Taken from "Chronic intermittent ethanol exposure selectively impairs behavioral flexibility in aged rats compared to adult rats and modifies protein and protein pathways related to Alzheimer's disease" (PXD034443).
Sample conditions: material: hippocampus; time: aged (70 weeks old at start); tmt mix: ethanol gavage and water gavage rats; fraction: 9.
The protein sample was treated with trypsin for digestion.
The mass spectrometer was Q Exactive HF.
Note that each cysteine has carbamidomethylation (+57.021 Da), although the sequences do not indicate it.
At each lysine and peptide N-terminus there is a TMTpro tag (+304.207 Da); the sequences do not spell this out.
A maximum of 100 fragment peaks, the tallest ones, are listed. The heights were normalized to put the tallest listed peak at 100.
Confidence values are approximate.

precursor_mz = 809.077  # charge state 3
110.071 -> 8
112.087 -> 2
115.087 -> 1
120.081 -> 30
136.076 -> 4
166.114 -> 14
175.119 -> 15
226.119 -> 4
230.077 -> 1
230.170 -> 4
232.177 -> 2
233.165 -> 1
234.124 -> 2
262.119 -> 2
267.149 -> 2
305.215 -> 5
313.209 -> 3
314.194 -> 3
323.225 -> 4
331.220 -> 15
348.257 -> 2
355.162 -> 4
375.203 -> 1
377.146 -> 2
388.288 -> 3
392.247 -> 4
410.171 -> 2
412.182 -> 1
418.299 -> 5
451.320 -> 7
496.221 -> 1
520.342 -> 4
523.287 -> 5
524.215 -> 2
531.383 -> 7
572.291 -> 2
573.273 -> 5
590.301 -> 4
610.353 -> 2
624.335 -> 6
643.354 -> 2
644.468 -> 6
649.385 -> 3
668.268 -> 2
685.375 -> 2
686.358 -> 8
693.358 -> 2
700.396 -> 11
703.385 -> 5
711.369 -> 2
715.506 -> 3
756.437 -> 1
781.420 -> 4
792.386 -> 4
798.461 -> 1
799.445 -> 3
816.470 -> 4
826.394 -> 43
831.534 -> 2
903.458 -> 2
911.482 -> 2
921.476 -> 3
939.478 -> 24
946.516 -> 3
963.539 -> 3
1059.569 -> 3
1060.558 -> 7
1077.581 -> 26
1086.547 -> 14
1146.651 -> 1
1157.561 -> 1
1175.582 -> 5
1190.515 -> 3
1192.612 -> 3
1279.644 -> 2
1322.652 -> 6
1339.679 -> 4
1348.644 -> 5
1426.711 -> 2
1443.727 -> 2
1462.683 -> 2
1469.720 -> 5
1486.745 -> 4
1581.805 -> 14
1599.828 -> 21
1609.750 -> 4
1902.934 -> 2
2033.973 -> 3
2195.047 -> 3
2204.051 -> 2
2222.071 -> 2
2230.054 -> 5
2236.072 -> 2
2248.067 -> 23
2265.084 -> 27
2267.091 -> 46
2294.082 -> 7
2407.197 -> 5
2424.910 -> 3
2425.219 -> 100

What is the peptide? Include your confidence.
SMTSDIFFDNFIISGDRR (confidence 99%)

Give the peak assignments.
  112.087 imm R-NH3
  120.081 imm F
  166.114 y2^2+
  175.119 y1
  230.077 internal DN
  234.124 internal NF-CO
  262.119 internal NF
  305.215 whole tag
  313.209 y2-H2O
  314.194 y2-NH3
  331.220 y2
  375.203 internal NFI
  377.146 internal FDN
  392.247 b1
  410.171 internal FFD
  523.287 b2
  524.215 internal FFDN
  572.291 y5-H2O
  573.273 y5-NH3
  590.301 y5
  624.335 b3
  685.375 y6-H2O
  686.358 y6-NH3
  693.358 b4-H2O
  703.385 y6
  711.369 b4
  798.461 y7-H2O
  799.445 y7-NH3
  816.470 y7
  826.394 b5
  911.482 a6
  921.476 b6-H2O
  939.478 b6
  946.516 y8-NH3
  963.539 y8
  1059.569 y9-H2O
  1060.558 y9-NH3
  1077.581 y9
  1086.547 b7
  1175.582 y10-NH3
  1192.612 y10
  1322.652 y11-NH3
  1339.679 y11
  1348.644 b9
  1462.683 b10
  1469.720 y12-NH3
  1486.745 y12
  1581.805 y13-H2O
  1599.828 y13
  1609.750 b11
  1902.934 y16
  2033.973 y17
  2425.219 precursor

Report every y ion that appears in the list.
y1, y2, y5, y6, y7, y8, y9, y10, y11, y12, y13, y16 and y17.